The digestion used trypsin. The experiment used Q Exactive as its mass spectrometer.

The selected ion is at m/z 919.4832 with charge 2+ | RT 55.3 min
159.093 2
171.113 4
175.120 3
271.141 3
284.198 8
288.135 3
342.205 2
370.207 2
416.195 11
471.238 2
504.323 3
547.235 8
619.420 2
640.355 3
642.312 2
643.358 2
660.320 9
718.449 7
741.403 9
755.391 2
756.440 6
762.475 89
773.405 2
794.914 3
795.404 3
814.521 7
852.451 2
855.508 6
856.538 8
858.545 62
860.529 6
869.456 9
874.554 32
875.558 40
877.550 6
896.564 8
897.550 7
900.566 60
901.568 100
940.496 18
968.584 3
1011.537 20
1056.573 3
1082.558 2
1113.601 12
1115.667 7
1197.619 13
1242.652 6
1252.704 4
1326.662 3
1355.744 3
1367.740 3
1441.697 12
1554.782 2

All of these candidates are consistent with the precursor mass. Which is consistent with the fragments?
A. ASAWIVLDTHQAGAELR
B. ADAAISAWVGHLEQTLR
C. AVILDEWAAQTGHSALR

Candidate C, AVILDEWAAQTGHSALR. The matched b and y ions number 2 for A, 1 for B and 12 for C.

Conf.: very strong
Ions assigned: imm(W) at 159.093, b2 at 171.113, y1 at 175.120, b3 at 284.198, y6 at 640.355, y7 at 741.403, y8 at 869.456, y9 at 940.496, y10 at 1011.537, y11 at 1197.619, y12 at 1326.662, y13 at 1441.697, y14 at 1554.782
Probably co-isolated: TPVTADHFLVLGPAGSVR, charge 2, m/z 919.00; its peaks: y7 at 643.358, y8 at 756.440, y9 at 855.508, y11 at 1115.667, y13 at 1367.740